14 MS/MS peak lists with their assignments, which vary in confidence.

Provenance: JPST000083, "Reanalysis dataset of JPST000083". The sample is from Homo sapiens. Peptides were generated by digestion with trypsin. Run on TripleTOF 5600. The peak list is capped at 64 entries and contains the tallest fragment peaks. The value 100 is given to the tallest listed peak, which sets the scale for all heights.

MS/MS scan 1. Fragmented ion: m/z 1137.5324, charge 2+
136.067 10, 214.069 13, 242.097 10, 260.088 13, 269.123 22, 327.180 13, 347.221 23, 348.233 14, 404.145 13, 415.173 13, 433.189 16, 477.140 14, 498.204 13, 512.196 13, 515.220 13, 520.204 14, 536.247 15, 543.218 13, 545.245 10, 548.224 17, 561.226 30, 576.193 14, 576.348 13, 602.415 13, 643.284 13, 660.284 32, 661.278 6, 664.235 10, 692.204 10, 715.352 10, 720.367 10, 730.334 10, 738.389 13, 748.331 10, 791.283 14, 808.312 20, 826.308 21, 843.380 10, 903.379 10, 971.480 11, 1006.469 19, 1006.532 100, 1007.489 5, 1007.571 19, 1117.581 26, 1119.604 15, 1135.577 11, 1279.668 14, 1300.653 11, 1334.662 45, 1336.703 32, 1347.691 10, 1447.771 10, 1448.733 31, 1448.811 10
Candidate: TAC(cam)TNFMMTPYVVTRYYR
How sure: 0.60
Runners-up: another sequence or form, probability 0.40
Matched peaks: 1448.733 [y11] | 826.308 [b7] | 808.312 [b7-H2O] | 548.224 [b5] | 1119.604 [y8] | 971.480 [y15^2] | 1300.653 [y10-NH3]

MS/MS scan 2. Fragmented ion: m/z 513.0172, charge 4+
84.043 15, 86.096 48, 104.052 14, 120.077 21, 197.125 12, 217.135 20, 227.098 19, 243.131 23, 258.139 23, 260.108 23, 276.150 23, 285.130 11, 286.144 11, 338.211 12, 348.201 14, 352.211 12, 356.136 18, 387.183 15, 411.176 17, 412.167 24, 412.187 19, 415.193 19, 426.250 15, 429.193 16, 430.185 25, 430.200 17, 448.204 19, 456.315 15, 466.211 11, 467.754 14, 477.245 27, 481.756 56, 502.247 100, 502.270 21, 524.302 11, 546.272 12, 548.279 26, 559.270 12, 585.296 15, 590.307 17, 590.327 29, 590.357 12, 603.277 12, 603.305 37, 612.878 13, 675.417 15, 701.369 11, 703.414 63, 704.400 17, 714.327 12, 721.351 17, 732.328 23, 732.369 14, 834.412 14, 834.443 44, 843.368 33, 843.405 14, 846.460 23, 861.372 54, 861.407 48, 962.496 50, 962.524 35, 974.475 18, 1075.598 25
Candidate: PLHELIMQLLEETPEEK
How sure: 0.90
Chemical formula: C91H149N21O30S
Explained intensity: 49%
Backbone bonds with an ion: 11 of 16
Matched peaks: 502.247 [y4] | 703.414 [b6] | 481.756 [b8^2] | 861.372 [y7] | 86.096 [immonium L/I] | 834.443 [b7] | 603.305 [y5] | 962.524 [b8] | 843.368 [y7-H2O] | 590.327 [b5] | 477.245 [b4] | 1075.598 [b9] | 732.328 [y6] | 243.131 [internal EL] | 974.475 [y8] | 585.296 [y5-H2O] | 387.183 [y3-H2O] | 675.417 [a6] | 84.043 [immonium E-H2O] | 104.052 [immonium M] | 348.201 [b3] | 352.211 [b6^2] | 714.327 [y6-H2O]

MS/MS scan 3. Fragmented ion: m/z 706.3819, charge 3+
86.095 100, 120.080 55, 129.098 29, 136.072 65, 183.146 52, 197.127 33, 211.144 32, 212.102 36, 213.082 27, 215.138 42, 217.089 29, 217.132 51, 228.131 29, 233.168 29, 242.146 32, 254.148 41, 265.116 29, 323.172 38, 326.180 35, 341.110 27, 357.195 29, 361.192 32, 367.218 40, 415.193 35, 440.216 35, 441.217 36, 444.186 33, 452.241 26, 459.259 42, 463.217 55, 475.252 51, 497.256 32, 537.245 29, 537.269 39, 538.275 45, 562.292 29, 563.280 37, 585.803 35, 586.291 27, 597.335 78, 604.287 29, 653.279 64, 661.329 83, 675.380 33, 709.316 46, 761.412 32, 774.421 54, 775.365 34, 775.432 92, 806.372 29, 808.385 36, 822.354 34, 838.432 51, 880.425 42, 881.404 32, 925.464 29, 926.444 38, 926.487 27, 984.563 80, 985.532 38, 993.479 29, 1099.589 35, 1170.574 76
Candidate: QLLQNPPAGVDPIIWEQAK
How sure: 0.90
Chemical formula: C97H153N25O28
Explained intensity: 20%
Backbone bonds with an ion: 7 of 18
Species: Homo sapiens
Matched peaks: 86.095 [immonium L/I] | 661.329 [y5] | 984.563 [y8] | 597.335 [b5] | 774.421 [y6] | 475.252 [y4] | 1099.589 [y9] | 242.146 [b2]

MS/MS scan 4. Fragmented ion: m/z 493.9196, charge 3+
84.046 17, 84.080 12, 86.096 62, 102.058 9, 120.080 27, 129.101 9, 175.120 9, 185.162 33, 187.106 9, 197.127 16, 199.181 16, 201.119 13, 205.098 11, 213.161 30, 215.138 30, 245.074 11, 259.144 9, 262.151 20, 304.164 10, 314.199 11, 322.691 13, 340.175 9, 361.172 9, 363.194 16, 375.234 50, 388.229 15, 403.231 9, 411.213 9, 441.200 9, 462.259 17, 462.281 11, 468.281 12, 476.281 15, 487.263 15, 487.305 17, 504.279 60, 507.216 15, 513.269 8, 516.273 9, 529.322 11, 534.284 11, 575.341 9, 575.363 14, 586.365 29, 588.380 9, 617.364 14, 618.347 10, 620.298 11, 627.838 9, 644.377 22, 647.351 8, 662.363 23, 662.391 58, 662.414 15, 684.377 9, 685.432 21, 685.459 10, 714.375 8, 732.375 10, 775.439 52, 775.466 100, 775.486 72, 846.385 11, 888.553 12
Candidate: YTQGGLENLELSR
How sure: 0.99
Chemical formula: C63H102N18O23
Explained intensity: 23%
Backbone bonds with an ion: 8 of 12
Species: Homo sapiens
Matched peaks: 86.096 [immonium L/I] | 504.279 [y4] | 375.234 [y3] | 262.151 [y2] | 363.194 [y10^3] | 487.263 [y8^2] | 507.216 [b5] | 617.364 [y5] | 620.298 [b6] | 175.120 [y1] | 714.375 [y6-NH3]

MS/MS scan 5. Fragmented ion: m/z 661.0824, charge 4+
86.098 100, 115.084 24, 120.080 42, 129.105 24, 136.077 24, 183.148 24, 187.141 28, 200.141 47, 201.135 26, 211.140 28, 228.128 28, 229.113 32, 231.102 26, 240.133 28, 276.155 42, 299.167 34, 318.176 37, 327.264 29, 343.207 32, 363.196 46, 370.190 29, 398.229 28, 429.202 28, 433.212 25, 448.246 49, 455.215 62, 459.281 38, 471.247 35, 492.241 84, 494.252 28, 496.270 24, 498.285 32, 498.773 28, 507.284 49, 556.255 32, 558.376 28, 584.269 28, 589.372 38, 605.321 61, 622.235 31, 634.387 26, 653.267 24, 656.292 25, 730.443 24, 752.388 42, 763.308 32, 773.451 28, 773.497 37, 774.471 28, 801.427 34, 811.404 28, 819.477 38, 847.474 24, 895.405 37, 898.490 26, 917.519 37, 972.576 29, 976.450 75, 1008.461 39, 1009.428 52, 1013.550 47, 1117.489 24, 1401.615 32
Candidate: NLGQVLLHC(cam)LYDSDPPTLLETSR
How sure: 0.60
Runners-up: another sequence or form, probability 0.40
Matched peaks: 86.098 [immonium L/I] | 492.241 [y4] | 605.321 [y5] | 507.284 [y9^2] | 200.141 [a2] | 1013.550 [y9] | 363.196 [y3] | 299.167 [internal LGQ] | 801.427 [y7-H2O] | 498.285 [y9-H2O^2] | 228.128 [b2] | 498.773 [y9-NH3^2] | 898.490 [y8-H2O] | 136.077 [immonium Y]

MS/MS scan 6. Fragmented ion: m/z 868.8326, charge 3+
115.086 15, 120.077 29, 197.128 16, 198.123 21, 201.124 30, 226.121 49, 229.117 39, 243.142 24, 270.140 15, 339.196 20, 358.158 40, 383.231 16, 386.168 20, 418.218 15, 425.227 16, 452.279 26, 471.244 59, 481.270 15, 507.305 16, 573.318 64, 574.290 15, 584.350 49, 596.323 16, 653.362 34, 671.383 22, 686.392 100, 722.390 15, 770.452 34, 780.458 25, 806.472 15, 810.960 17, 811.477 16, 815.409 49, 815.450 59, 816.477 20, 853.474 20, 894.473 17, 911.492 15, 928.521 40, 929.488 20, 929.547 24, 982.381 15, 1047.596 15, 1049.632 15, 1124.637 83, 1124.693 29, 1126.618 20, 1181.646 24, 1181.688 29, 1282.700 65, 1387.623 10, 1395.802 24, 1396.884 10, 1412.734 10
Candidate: DLELLSSLLPQLTGPVLELPEATR
How sure: 0.90
Chemical formula: C117H198N28O38
Explained intensity: 39%
Backbone bonds with an ion: 10 of 23
Species: Homo sapiens
Matched peaks: 686.392 [y6] | 1124.637 [y10] | 1282.700 [y12] | 471.244 [b4] | 358.158 [b3] | 928.521 [y8] | 229.117 [b2] | 653.362 [b6-H2O] | 201.124 [a2] | 1395.802 [y13] | 1181.646 [y11] | 853.474 [b8-H2O] | 810.960 [y15^2] | 911.492 [y8-NH3]

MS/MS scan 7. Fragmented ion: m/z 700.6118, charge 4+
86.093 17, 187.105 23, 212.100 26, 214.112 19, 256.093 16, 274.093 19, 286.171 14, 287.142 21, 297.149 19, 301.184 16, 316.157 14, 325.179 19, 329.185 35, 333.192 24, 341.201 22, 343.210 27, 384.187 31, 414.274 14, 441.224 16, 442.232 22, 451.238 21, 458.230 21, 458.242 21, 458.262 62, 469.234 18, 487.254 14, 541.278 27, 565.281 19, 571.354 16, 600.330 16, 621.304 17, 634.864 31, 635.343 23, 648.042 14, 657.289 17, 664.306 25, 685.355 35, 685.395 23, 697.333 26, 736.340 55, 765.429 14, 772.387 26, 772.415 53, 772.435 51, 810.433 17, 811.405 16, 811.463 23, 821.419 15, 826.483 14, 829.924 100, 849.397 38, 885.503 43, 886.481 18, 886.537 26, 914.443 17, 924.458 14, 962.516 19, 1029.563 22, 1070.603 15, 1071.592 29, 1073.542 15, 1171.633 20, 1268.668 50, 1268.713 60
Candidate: SVVNSITGSSNVGDTLPTGQLSNIPWR
How sure: 0.90
Chemical formula: C120H195N35O42
Explained intensity: 19%
Backbone bonds with an ion: 9 of 26
Species: Homo sapiens
Matched peaks: 772.415 [y6] | 1268.668 [y11] | 885.503 [y7] | 187.105 [b2] | 458.242 [y3] | 1171.633 [y10] | 469.234 [b5-H2O] | 914.443 [b10-H2O] | 441.224 [y3-NH3] | 600.330 [b6] | 487.254 [b5] | 286.171 [b3]

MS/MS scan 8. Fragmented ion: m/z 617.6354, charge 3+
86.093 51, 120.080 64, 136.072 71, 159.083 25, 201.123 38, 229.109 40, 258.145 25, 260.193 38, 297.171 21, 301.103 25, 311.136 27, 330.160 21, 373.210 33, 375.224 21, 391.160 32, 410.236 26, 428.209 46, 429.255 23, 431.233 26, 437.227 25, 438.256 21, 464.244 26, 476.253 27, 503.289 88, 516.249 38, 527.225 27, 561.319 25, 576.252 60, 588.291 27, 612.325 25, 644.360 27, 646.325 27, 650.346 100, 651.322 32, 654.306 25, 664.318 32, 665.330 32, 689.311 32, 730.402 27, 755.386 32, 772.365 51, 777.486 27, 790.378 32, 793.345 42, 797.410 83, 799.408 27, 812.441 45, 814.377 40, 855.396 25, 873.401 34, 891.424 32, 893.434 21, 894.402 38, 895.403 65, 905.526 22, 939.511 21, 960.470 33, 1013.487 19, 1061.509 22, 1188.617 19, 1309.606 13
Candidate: SGLC(cam)SALTTYFFGADLK
How sure: 0.99
Chemical formula: C84H127N19O26S
Explained intensity: 36%
Backbone bonds with an ion: 9 of 16
Species: Homo sapiens
Matched peaks: 650.346 [y6] | 503.289 [y5] | 797.410 [y7] | 120.080 [immonium F] | 576.252 [b6] | 772.365 [b8-H2O] | 260.193 [y2] | 873.401 [b9-H2O] | 373.210 [internal SALT] | 960.470 [y8] | 391.160 [internal FGAD] | 665.330 [y12-NH3^2] | 790.378 [b8] | 891.424 [b9] | 258.145 [b3] | 375.224 [y3]

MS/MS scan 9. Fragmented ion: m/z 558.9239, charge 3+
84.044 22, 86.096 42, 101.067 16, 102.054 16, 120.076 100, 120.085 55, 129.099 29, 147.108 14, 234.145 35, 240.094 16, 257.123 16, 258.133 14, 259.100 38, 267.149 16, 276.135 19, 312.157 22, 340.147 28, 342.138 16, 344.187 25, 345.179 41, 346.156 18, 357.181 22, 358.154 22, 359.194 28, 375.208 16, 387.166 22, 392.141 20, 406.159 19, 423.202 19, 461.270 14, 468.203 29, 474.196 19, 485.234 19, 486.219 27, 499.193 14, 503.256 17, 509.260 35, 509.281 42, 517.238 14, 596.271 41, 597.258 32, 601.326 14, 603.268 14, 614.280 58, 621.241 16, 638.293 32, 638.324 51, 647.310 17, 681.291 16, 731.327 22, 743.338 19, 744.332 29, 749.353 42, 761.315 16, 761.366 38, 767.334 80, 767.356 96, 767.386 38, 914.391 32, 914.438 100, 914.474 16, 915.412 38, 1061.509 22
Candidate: EDIQQFFEEFQSK
How sure: 0.99
Chemical formula: C76H107N17O26
Explained intensity: 47%
Backbone bonds with an ion: 7 of 12
Species: Homo sapiens
Matched peaks: 914.438 [y7] | 767.356 [y6] | 614.280 [b5] | 638.324 [y5] | 749.353 [y6-H2O] | 86.096 [immonium L/I] | 509.281 [y4] | 345.179 [y3-NH3] | 596.271 [b5-H2O] | 761.366 [b6] | 234.145 [y2] | 597.258 [b5-NH3] | 744.332 [b6-NH3] | 468.203 [b4-H2O] | 340.147 [b3-H2O] | 486.219 [b4] | 344.187 [y3-H2O] | 357.181 [internal DIQ] | 1061.509 [y8] | 84.044 [immonium E-H2O] | 743.338 [b6-H2O] | 276.135 [internal QF] | 102.054 [a1]

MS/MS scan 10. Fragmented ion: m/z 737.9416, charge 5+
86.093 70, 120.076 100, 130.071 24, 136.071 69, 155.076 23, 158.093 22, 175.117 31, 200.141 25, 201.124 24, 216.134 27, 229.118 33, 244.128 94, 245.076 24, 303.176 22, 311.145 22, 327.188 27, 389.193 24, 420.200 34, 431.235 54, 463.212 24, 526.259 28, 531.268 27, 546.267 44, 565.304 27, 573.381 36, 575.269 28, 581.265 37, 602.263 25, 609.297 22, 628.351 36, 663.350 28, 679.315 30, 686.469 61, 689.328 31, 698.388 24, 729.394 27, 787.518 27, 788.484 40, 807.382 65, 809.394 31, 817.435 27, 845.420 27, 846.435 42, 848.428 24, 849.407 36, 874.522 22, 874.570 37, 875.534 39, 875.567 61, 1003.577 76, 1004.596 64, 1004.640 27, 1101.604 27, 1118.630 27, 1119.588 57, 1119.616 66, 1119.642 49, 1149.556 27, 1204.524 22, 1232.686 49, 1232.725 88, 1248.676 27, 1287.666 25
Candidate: KPGAGDTAFPGTGGFSATFDYQQAFGNSTGGFDGQAR
How sure: 0.60
Runners-up: another sequence or form, probability 0.40
Matched peaks: 807.382 [y8] | 431.235 [y4] | 546.267 [y5] | 175.117 [y1] | 526.259 [b6] | 845.420 [b9] | 609.297 [b7-H2O] | 158.093 [y1-NH3]

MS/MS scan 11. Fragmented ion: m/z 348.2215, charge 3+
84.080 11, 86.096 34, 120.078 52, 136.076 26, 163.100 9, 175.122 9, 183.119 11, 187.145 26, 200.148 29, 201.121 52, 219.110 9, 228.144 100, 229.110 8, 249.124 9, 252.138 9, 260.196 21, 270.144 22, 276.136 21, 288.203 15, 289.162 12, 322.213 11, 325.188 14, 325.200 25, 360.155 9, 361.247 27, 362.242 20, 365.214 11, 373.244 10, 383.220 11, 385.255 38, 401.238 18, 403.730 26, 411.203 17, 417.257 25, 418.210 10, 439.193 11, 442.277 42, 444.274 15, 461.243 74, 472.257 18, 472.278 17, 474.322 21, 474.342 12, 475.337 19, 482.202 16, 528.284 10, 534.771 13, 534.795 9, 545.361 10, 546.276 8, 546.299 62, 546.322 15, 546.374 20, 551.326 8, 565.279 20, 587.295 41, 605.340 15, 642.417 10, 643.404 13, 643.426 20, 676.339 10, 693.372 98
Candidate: VSTLPAITLK
How sure: 0.90
Chemical formula: C48H87N11O14
Explained intensity: 14%
Backbone bonds with an ion: 5 of 9
Species: Homo sapiens
Matched peaks: 86.096 [immonium L/I] | 361.247 [y3] | 270.144 [b3-H2O] | 260.196 [y2] | 474.322 [y4] | 401.238 [b4] | 84.080 [immonium K-NH3] | 545.361 [y5] | 373.244 [a4] | 642.417 [y6] | 551.326 [b6-H2O]

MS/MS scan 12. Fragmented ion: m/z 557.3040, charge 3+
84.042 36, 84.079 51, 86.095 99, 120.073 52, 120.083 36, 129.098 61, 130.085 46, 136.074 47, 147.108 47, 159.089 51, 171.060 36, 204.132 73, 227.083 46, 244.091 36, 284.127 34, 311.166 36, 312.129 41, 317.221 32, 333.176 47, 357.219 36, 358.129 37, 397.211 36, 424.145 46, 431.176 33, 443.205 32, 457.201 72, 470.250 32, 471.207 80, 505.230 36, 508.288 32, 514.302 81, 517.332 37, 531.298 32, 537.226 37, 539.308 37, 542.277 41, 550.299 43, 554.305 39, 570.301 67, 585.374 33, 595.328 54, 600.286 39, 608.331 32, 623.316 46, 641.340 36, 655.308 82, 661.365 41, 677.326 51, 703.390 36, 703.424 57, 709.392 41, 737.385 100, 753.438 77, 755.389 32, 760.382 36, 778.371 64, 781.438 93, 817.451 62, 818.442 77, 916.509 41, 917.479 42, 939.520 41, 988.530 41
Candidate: VNDQLIAVNGESLLGK
How sure: 0.90
Chemical formula: C72H124N20O25
Explained intensity: 20%
Backbone bonds with an ion: 7 of 15
Species: Homo sapiens
Matched peaks: 737.385 [b7-NH3] | 86.095 [immonium L/I] | 204.132 [y2] | 457.201 [b4] | 817.451 [y8] | 130.085 [y1-NH3] | 916.509 [y9] | 517.332 [y5] | 703.390 [y7] | 317.221 [y3]

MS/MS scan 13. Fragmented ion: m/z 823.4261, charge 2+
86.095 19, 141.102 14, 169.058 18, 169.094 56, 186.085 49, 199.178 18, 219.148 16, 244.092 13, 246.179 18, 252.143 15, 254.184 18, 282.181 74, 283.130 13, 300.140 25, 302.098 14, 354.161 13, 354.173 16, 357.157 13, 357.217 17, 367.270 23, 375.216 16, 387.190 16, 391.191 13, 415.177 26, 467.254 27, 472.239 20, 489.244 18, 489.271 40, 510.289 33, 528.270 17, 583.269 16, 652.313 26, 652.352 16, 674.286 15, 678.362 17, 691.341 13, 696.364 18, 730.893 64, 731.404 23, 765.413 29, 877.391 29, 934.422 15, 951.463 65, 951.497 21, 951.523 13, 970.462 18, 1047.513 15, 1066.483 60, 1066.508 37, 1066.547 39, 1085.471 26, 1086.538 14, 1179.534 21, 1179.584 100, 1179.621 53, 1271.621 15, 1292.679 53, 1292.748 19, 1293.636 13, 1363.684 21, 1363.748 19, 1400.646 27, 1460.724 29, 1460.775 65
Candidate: GQPAIIDGELYNEVK
How sure: 0.99
Chemical formula: C73H116N18O25
Explained intensity: 57%
Backbone bonds with an ion: 11 of 14
Species: Homo sapiens
Matched peaks: 1179.584 [y10] | 282.181 [internal PAI] | 951.463 [y8] | 1460.775 [y13] | 730.893 [y13^2] | 169.094 [internal PA] | 1292.679 [y11] | 186.085 [b2] | 489.271 [y4] | 1066.508 [y9] | 510.289 [internal PAIID] | 765.413 [y6] | 467.254 [b5] | 1400.646 [b13] | 652.313 [y5] | 415.177 [internal IDGE] | 1363.684 [y12] | 472.239 [y4-NH3] | 86.095 [immonium L/I] | 169.058 [b2-NH3] | 246.179 [y2] | 357.217 [y3-H2O] | 375.216 [y3] | 354.173 [b4] | 1271.621 [b12] | 141.102 [internal PA-CO] | 302.098 [internal DGE] | 244.092 [internal NE]

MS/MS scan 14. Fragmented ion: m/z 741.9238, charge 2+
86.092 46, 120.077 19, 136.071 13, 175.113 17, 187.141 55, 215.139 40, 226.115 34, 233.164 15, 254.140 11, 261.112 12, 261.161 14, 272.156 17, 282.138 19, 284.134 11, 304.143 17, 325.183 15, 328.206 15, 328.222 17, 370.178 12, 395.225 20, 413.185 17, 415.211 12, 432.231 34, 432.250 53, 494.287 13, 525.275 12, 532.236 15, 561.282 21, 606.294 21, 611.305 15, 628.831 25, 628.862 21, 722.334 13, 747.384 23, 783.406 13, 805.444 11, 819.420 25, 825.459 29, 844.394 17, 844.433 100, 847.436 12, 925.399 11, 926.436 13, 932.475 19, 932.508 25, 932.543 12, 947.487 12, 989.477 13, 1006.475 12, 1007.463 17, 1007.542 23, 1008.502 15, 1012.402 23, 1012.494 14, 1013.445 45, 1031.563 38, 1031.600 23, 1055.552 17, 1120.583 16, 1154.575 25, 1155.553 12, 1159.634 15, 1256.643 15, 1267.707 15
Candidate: LLPQVLNSWSIGR
How sure: 0.90
Chemical formula: C68H111N19O18
Explained intensity: 13%
Backbone bonds with an ion: 6 of 12
Species: Homo sapiens
Matched peaks: 432.250 [y4] | 1031.563 [y9] | 932.508 [y8] | 628.831 [y11^2] | 819.420 [y7] | 1159.634 [y10]